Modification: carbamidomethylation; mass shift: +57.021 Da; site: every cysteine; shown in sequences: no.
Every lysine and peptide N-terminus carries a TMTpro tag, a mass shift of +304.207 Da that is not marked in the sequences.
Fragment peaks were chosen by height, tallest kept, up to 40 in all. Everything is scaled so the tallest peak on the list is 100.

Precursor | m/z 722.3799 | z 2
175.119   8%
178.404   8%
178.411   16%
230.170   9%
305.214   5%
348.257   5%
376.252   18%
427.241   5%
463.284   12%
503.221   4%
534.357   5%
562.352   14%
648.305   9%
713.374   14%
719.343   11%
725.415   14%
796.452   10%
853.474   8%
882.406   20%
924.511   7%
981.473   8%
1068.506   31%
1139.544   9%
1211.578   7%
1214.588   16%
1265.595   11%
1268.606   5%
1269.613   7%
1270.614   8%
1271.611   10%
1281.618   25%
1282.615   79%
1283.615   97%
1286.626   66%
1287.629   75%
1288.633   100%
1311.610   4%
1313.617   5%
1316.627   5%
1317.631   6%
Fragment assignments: y1 175.119; y8 648.305; y9 719.343; y10 882.406; y11 981.473; y12 1068.506; b1 376.252; b2 463.284; b3 562.352; b4 725.415; b5 796.452; b6 853.474; b7 924.511; y6-NH3 503.221; a1 348.257; a3 534.357; precursor-H2O 2+ 713.374; intact tag 305.214
Putative IDs:
1) ASVYAGAGGSGSR [secure]
Calculated mass: 1442.7438 Da | Mass error: +1.0 ppm | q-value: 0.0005 | Neutral mass: 1442.745 Da

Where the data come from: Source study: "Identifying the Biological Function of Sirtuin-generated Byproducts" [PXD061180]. Organism(s): Homo sapiens. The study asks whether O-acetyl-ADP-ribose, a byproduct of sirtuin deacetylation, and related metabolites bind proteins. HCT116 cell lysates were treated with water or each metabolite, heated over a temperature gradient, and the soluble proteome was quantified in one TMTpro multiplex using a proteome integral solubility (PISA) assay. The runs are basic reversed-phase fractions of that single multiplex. Recorded for this sample: strain: HCT116; material: cell lysate; extract: soluble fraction after 48-58 °C heat gradient; multiplexed treatments: water control, O-acetyl-ADP-ribose, ADP-ribose, nicotinamide, NAD, AMP (1 mM each). Digest: trypsin. Fragmentation was carried out by HCD, with Orbitrap Fusion Lumos as the instrument.